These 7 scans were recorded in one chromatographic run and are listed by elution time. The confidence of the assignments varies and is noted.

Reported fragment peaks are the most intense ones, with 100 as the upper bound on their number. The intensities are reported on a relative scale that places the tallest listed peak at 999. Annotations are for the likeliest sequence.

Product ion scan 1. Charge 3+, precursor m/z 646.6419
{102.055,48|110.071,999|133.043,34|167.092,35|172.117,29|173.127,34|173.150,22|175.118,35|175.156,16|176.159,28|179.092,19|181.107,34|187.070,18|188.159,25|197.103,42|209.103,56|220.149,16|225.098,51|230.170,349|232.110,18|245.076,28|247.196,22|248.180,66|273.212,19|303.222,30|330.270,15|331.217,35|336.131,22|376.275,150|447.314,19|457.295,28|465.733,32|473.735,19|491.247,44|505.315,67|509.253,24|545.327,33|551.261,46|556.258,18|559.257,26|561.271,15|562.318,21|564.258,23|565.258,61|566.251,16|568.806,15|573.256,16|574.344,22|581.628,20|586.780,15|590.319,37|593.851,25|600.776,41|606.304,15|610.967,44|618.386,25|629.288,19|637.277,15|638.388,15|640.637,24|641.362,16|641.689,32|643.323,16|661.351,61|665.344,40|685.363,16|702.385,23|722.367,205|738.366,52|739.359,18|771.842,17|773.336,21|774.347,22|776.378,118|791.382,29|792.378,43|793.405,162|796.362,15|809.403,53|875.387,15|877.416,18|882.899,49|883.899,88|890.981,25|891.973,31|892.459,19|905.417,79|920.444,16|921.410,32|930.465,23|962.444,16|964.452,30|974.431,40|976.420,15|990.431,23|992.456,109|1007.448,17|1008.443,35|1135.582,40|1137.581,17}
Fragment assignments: no ion series assigned
Top candidate: no peptide assigned

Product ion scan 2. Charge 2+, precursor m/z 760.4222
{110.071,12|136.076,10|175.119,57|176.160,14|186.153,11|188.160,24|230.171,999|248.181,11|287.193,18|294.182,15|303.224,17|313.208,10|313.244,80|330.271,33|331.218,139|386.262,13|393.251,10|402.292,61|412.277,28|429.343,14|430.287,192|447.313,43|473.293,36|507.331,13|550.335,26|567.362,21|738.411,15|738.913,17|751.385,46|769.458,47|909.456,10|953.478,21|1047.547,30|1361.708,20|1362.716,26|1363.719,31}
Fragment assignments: y1 +R = 175.119 | y5 = 567.362 | y7 +TT = 769.458 | y9 +YD = 1047.547 | b2 +K(tmt)D = 473.293 | b4 +YD = 751.385 | b6 +TT = 953.478 | y5-NH3 = 550.335 | a1 = 330.271 | imm Y = 136.076 | intact tag = 230.171
Top candidate: K(tmt)DYDTTPPVVR (toss-up); alternatively (tmt)-KDYDTTPPVVR (long shot)
Positional isomers that this scan does not fully resolve.

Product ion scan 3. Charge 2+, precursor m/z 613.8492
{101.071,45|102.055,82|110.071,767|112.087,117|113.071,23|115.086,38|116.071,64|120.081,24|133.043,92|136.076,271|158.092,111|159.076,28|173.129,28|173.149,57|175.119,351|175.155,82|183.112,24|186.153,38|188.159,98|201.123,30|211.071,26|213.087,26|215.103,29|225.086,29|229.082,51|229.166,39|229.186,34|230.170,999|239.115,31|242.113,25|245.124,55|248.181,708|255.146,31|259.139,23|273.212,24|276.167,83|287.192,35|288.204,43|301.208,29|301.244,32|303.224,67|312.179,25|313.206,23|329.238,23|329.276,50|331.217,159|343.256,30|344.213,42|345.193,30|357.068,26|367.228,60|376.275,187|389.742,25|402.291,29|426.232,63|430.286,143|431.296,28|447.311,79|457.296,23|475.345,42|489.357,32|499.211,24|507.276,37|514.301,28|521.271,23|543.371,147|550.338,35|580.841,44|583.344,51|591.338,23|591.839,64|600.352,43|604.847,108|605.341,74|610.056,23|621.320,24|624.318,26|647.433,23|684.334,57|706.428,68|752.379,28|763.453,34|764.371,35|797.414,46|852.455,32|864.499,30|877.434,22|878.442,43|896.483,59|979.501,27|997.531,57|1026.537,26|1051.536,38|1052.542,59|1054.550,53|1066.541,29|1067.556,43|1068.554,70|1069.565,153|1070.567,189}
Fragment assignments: y1 +R = 175.119 | y5 = 521.271 | y6 +Y = 684.334 | y7 +I = 797.414 | b2 +(tmt)-SL = 430.286 | b3 +I = 543.371 | b4 +Y = 706.428 | b5 +G = 763.453 | b6 +T = 864.499 | y1-NH3 = 158.092 | y2-NH3 = 245.124 | y3-H2O = 345.193 | a2 = 402.291 | precursor-H2O 2+ = 604.847 | precursor-NH3 2+ = 605.341 | imm R-NH3 = 112.087 | imm Y = 136.076 | intact tag = 230.170
Top candidate: (tmt)-SLIYGTTSR (likely)

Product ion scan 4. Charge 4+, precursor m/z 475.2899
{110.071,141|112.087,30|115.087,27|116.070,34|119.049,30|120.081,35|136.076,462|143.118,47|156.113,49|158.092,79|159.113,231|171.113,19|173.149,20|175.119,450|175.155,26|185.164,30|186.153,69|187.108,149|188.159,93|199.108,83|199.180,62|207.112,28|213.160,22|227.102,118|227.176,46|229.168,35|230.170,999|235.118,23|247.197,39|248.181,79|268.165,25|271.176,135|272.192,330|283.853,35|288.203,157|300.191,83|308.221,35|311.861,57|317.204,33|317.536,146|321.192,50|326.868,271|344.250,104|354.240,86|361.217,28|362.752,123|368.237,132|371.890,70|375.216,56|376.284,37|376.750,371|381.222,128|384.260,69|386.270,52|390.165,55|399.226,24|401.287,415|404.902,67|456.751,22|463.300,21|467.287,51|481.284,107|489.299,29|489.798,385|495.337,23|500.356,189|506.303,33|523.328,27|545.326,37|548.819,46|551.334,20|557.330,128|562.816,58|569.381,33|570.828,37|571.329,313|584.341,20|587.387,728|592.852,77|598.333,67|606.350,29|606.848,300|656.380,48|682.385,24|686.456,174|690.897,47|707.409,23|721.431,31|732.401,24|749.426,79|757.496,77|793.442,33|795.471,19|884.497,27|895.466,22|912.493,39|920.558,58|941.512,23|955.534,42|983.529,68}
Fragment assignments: no ion series assigned
Top candidate: unidentified

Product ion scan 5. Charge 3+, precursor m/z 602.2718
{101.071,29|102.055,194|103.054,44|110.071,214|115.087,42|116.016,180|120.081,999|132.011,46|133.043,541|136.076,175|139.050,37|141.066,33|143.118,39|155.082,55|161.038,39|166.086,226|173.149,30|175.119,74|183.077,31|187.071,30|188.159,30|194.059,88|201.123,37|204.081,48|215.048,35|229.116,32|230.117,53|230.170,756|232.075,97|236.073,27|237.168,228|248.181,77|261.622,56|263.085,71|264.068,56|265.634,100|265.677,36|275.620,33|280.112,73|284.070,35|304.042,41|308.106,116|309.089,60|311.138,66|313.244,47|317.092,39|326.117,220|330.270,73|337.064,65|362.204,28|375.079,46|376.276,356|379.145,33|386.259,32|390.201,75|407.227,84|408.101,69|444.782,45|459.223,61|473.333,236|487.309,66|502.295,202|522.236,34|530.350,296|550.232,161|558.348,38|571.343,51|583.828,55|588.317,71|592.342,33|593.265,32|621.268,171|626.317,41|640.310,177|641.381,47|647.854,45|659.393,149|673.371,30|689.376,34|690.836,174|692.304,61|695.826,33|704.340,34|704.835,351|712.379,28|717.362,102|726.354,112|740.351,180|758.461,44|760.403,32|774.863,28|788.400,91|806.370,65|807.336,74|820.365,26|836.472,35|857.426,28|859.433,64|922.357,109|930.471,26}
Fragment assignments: y1 +F = 166.086 | y2 +C(cam) = 326.117 | b1 +(tmt)-C(cam) = 390.201 | b2 +C(cam) = 550.232 | b3 +A = 621.268 | b4 +A = 692.304 | b5 +D = 807.336 | b6 +D = 922.357 | b7 2+ +K(tmt) = 640.310 | b8 2+ +E = 704.835 | b9 2+ +A = 740.351 | b10 2+ +C(cam) = 820.365 | y2-H2O = 308.106 | y3-H2O = 379.145 | b8-H2O 2+ = 695.826 | a1 = 362.204 | a2 = 522.236 | internal K(tmt)EA = 558.348 | internal DDK(tmt) = 588.317 | internal DK(tmt)EA = 673.371 | internal DDK(tmt)E = 717.362 | imm E = 102.055 | imm F = 120.081 | imm C(cam) = 133.043 | intact tag = 230.170
Top candidate: (tmt)-C(cam)C(cam)AADDK(tmt)EAC(cam)F (near certain)
Formula: C68[13C]8H119N17[15N]2O25S3 | Theoretical neutral mass: 1803.7996 Da | Termini: one end was not made by the enzyme | Order not shown by the fragments: none

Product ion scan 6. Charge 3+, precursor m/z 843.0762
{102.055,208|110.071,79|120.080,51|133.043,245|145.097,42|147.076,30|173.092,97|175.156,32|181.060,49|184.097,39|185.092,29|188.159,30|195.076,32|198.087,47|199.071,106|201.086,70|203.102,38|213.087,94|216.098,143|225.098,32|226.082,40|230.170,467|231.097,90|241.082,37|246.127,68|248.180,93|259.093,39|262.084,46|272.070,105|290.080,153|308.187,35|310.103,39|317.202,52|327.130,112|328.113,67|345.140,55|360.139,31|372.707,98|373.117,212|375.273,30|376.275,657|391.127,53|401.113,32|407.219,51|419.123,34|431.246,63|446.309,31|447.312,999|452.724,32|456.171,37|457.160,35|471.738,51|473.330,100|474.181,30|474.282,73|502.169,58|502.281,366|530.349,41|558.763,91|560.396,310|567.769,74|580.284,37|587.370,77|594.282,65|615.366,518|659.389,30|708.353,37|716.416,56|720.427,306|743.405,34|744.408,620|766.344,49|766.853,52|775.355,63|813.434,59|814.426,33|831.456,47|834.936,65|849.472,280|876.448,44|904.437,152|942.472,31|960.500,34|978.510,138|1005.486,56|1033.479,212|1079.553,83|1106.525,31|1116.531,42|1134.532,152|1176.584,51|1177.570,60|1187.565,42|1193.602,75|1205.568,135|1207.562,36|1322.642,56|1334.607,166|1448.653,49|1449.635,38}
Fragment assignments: y1 +K(tmt) = 376.275 | y2 +A = 447.312 | y3 +I = 560.396 | y4 +C(cam) = 720.427 | y5 +E = 849.472 | y6 +E = 978.510 | y7 +T = 1079.553 | y8 +N = 1193.602 | y9 +E = 1322.642 | b1 +(tmt)-S = 317.202 | b3 +GG = 431.246 | b4 +A = 502.281 | b5 +I = 615.366 | b6 +E = 744.408 | b7 +C(cam) = 904.437 | b8 +E = 1033.479 | b9 +T = 1134.532 | b10 +A = 1205.568 | b11 +E = 1334.607 | b12 +N = 1448.653 | y5-H2O = 831.456 | y6-H2O = 960.500 | y8-NH3 = 1176.584 | b10-H2O = 1187.565 | a5 = 587.370 | a6 = 716.416 | a7 = 876.448 | a8 = 1005.486 | a10 = 1177.570 | internal TA-CO = 145.097 | internal TA = 173.092 | internal NT-H2O = 198.087 | internal AE = 201.086 | internal ET-CO = 203.102 | internal ET-H2O = 213.087 | internal NT = 216.098 | internal ET = 231.097 | internal EE-H2O = 241.082 | internal EE = 259.093 | internal EC(cam)-CO = 262.084 | internal EC(cam)-H2O = 272.070 | internal EC(cam) = 290.080 | internal ENT-H2O = 327.130 | internal ENT = 345.140 | internal TEE = 360.139 | internal C(cam)ET-H2O = 373.117 | internal C(cam)ET = 391.127 | internal EC(cam)E-H2O = 401.113 | internal EC(cam)E = 419.123 | internal ENTE = 474.181 | imm E = 102.055 | imm C(cam) = 133.043 | intact tag = 230.170
Top candidate: (tmt)-SGGAIEC(cam)ETAENTEEC(cam)IAK(tmt) (near certain)
Formula: C97[13C]8H173N25[15N]2O40S2 | Theoretical neutral mass: 2526.1984 Da | Termini: one end was not made by the enzyme | Order not shown by the fragments: none

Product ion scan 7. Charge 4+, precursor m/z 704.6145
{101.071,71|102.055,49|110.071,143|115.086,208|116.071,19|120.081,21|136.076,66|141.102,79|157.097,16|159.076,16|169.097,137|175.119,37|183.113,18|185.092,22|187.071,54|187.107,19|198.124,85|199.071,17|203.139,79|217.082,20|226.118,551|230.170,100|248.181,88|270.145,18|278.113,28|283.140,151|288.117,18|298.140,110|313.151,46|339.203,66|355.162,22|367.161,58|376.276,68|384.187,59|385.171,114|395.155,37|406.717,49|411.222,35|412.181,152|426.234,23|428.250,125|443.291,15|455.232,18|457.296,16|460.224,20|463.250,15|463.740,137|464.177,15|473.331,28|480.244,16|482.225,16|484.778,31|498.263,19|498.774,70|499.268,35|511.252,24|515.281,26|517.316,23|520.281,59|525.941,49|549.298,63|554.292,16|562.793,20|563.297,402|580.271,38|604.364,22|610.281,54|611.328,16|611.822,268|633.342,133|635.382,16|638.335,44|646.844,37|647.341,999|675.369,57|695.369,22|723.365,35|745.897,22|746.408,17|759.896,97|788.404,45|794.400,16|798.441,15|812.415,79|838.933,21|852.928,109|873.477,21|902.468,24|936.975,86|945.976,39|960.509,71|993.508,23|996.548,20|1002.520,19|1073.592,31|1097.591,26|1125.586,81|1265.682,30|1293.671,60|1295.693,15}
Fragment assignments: y2 +LA = 203.139 | y4 +PQ = 428.250 | y5 +S = 515.281 | y8 +PAE = 812.415 | b2 +(tmt)-GR = 443.291 | b7 2+ = 463.250 | b8 +A = 996.548 | b8 2+ = 498.774 | b9 +E = 1125.586 | b9 2+ = 563.297 | b10 2+ +P = 611.822 | b11 +A = 1293.671 | b11 2+ = 647.341 | b13 2+ +PQ = 759.896 | b14 2+ +G = 788.404 | b15 2+ +E = 852.928 | b16 2+ +V = 902.468 | b17 2+ +S = 945.976 | b18 2+ +L = 1002.520 | y4-NH3 = 411.222 | y8-H2O = 794.400 | b6-NH3 2+ = 426.234 | b9-H2O 2+ = 554.292 | b11-H2O 2+ = 638.335 | b17-H2O 2+ = 936.975 | b18-H2O 2+ = 993.508 | a9 = 1097.591 | a11 = 1265.682 | internal PA-CO = 141.102 | internal SP-CO = 157.097 | internal GE-CO = 159.076 | internal PA = 169.097 | internal SP = 185.092 | internal GE = 187.071 | internal VS = 187.107 | internal PQ-CO = 198.124 | internal ES-H2O = 199.071 | internal ES = 217.082 | internal PQ = 226.118 | internal PQG = 283.140 | internal AES = 288.117 | internal AEP = 298.140 | internal SPQ = 313.151 | internal PQL = 339.203 | internal PQE = 355.162 | internal PAES = 385.171 | internal PQGE = 412.181 | internal PAESP = 482.225 | internal PQGEV = 511.252 | internal PAPQGE = 580.271 | internal PAESPQ = 610.281 | imm Q = 101.071 | imm E = 102.055 | intact tag = 230.170
Top candidate: (tmt)-GRPQEAGAEPAPQGEVSLPAESPQLA (near certain)
Formula: C118[13C]4H196N33[15N]O42 | Theoretical neutral mass: 2814.4351 Da | Termini: one end was not made by the enzyme | Order not shown by the fragments: G1-R2, P3-G7, P12-Q13, P19-E21, P23-Q24, L25-A26

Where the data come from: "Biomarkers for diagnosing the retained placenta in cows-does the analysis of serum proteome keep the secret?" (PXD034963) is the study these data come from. The sample originates from Bos taurus. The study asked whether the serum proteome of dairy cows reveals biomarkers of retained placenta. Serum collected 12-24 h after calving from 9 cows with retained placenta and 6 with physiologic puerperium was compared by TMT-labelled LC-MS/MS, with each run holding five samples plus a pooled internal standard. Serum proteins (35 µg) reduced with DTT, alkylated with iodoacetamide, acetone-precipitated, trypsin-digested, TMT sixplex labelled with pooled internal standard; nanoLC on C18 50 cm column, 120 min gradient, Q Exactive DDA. Sample conditions: material: serum; time: 12-24 h after calving; mixed groups: retained placenta and physiologic puerperium samples plus pooled internal standard. The digestion used trypsin. The mass spectrometer used for acquisition was Q Exactive.